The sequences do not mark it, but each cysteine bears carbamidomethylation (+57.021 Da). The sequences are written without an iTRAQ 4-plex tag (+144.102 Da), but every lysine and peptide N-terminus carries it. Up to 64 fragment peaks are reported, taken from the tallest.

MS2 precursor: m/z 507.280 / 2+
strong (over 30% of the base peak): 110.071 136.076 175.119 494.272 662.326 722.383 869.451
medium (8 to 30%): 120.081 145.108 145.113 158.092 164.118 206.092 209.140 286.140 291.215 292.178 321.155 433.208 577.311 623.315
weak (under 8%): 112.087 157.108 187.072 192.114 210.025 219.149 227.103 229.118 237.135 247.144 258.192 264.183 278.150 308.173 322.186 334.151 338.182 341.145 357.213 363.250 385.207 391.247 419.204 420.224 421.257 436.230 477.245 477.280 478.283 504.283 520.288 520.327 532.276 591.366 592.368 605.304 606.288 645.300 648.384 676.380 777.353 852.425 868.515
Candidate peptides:
1. FVEGVYR | 0.99
Mods: only the fixed ones
Intensity explained: 49%
Bonds covered: 6 of 6
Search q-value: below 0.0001
Species: Mus musculus
Precursor neutral mass: 1012.545 Da
Order not fixed by the main ion series: none
Annotation: y1 at 175.119, y2 at 338.182, y4 at 494.272, y5 at 623.315, y6 at 722.383, b1 at 292.178, b2 at 391.247, b3 at 520.288, b4 at 577.311, b5 at 676.380, y1-H2O at 157.108, y1-NH3 at 158.092, y2-NH3 at 321.155, y3-NH3 at 420.224, y4-NH3 at 477.245, y5-H2O at 605.304, y5-NH3 at 606.288, a1 at 264.183, a2 at 363.250, a5 at 648.384, int(EG) at 187.072, int(VE) at 229.118, int(VEG) at 286.140, int(VEGV) at 385.207, imm(R-NH3) at 112.087, imm(F) at 120.081, imm(Y) at 136.076, tag ion at 145.108

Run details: Sample from Mus musculus. Conditions of this sample: material: sperm; itraq mix: Cmtm4 knockout and wild type. For digestion, trypsin was used. Measurements were performed with Q Exactive as the instrument.